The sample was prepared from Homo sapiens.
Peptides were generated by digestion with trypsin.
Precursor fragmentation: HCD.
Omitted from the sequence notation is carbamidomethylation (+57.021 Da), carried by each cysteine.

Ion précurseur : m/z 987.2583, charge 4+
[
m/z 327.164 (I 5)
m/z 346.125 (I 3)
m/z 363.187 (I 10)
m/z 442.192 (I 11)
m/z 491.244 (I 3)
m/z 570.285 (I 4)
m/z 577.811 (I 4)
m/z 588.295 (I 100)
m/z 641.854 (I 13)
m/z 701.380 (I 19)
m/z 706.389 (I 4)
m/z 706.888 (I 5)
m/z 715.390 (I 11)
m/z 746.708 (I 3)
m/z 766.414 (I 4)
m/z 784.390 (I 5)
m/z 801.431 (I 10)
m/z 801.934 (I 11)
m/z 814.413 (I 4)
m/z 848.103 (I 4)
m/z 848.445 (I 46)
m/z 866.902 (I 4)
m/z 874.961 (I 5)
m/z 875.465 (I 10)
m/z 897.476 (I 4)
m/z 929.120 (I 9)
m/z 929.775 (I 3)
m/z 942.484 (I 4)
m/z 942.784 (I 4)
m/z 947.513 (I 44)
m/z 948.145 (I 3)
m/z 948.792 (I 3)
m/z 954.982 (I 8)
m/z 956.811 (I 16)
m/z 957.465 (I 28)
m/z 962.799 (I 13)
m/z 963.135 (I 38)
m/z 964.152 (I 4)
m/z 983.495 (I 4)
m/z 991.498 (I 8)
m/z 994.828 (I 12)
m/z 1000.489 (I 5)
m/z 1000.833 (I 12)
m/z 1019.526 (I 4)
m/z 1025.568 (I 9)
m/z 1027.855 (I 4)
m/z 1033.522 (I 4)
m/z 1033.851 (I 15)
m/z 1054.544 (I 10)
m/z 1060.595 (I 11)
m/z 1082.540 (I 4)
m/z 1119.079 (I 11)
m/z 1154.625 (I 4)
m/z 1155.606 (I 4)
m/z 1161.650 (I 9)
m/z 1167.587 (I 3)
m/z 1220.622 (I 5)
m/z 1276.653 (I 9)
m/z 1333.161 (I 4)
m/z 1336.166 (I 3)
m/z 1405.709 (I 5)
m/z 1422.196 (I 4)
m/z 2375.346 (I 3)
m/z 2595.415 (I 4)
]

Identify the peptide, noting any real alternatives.
1) TQTPRAELKEKFTAFCKAQGFTEDTIVFLPQTDK, probability 0.99

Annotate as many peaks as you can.
327.164: internal QTP | 346.125: internal TED | 363.187: y_3 | 442.192: internal PQTD | 491.244: y_4 | 570.285: y_5-H2O | 577.811: b_10^2 | 588.295: y_5 | 641.854: b_11^2 | 701.380: y_6 | 706.389: b_12-H2O^2 | 706.888: b_12-H2O^2 iso1 | 715.390: b_12^2 | 784.390: b_7 | 801.431: b_14^2 | 801.934: b_14^2 iso1 | 848.445: y_7 | 874.961: b_15^2 | 875.465: b_15^2 iso1 | 897.476: b_8 | 929.120: b_24^3 | 947.513: y_8 | 954.982: b_16^2 | 962.799: b_25^3 | 963.135: b_25^3 iso1 | 1000.489: b_26^3 | 1019.526: y_18^2 | 1025.568: b_9 | 1033.522: b_27^3 | 1054.544: b_18^2 | 1060.595: y_9 | 1082.540: b_28^3 | 1154.625: b_10 | 1161.650: y_10 | 1220.622: b_21^2 | 1276.653: y_11 | 1405.709: y_12

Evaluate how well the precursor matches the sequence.
The theoretical m/z is 987.2568, which gives an error of +1.5 ppm.

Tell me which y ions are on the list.
y3, y4, y5, y6, y7, y8, y9, y10, y11, y12 and y18.